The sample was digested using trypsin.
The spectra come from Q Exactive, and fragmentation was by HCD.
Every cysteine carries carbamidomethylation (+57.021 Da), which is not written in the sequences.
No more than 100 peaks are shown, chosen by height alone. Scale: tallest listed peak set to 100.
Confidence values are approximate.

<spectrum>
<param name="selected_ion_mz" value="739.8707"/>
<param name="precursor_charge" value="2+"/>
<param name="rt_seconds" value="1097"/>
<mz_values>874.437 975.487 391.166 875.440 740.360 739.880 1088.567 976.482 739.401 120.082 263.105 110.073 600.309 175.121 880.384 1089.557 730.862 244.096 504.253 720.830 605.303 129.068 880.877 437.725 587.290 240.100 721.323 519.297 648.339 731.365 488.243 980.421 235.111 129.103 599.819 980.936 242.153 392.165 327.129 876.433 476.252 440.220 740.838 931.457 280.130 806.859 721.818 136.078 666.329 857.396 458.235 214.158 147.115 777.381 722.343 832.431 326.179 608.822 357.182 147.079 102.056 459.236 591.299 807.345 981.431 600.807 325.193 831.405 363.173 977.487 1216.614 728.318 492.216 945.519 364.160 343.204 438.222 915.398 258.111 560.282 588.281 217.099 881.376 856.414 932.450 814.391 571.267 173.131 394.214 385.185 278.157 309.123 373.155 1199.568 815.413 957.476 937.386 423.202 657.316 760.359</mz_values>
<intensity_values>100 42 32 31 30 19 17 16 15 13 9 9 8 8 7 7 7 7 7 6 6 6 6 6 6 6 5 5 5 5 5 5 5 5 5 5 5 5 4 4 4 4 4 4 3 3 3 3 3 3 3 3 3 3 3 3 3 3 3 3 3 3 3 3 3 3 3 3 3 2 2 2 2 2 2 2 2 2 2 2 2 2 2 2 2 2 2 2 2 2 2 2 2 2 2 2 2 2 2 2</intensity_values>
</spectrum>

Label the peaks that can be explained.
874.437,y7
975.487,y8
391.166,b3
875.440,y7 M+1
1088.567,y9
976.482,y8 M+1
120.082,Imm-F
263.105,b2
600.309,y10-NH3(2+)
175.121,y1
730.862,precursor-H2O(2+)
244.096,internal-DQ
504.253,b4
605.303,b5
437.725,y7(2+)
587.290,b5-H2O
519.297,y4
648.339,y5
731.365,precursor-H2O(2+) M+1
488.243,y8(2+)
235.111,a2
599.819,y10-H2O(2+)
242.153,internal-QL
666.329,y11(2+)
857.396,y7-NH3
214.158,internal-QL-CO
777.381,y6
608.822,y10(2+)
357.182,internal-DQL
102.056,Imm-E
600.807,y10-NH3(2+) M+1
325.193,internal-QLT-H2O
831.405,b7
363.173,a3
977.487,y8 M+2
1216.614,y10
343.204,internal-QLT
588.281,b10(2+)
856.414,y7-H2O
373.155,b3-H2O
957.476,y8-H2O
657.316,y11-H2O(2+)
760.359,y6-NH3

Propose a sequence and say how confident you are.
FDQLTPEESKER (confidence 0.99)

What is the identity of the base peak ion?
You are looking at y7 at m/z 874.437, which corresponds to the last 7 residues (PEESKER), charge 1+.

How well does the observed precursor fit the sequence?
Theory gives m/z 739.8597; the error is then +14.8 ppm.

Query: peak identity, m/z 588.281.
That peak, m/z 588.281, is b10(2+): the first 10 residues (FDQLTPEESK), charge 2+.

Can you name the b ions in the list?
b2, b3, b4, b5, b7 and b10.